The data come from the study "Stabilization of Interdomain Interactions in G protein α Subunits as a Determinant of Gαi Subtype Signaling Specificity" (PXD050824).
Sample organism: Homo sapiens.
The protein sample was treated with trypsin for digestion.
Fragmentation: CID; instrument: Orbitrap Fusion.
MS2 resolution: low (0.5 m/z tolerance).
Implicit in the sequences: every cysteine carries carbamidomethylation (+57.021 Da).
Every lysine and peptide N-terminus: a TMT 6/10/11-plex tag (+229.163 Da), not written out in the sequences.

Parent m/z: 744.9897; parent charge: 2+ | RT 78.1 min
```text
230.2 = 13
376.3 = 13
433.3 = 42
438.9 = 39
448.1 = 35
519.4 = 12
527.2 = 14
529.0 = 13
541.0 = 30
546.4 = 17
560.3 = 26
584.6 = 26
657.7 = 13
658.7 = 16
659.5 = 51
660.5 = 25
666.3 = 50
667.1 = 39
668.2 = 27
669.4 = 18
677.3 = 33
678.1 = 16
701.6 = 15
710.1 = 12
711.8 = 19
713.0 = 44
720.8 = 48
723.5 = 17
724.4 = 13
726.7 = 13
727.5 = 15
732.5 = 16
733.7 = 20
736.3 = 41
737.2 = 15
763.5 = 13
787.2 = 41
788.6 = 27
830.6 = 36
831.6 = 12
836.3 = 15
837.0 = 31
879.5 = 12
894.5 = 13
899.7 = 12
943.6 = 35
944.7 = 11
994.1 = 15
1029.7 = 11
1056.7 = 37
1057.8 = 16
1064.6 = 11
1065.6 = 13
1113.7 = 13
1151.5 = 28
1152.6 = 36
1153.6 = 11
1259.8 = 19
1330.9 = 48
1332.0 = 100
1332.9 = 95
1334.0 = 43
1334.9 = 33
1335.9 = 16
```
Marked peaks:
376.3	y1 +K
433.3	y2 +G
546.4	y3 +I
659.5	y4 +L
788.6	y5 +E
701.6	b2 +NK
830.6	b3 +E
943.6	b4 +L
1056.7	b5 +I
529.0	b5(2+)
1113.7	b6 +G
736.3	precursor-H2O(2+)
660.5	y4 M+1
831.6	b3 M+1
944.7	b4 M+1
1057.8	b5 M+1
Match: NKELIGK (98%)
PTMs: only the fixed ones | Formula: C59[13C]12H124N13[15N]3O17 | Calculated monoisotopic mass: 1487.9644 Da | Error: +0.3 ppm | Intensity explained: 24% | Bond coverage: 5 of 6 | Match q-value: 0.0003 | Observed mass: 1487.965 Da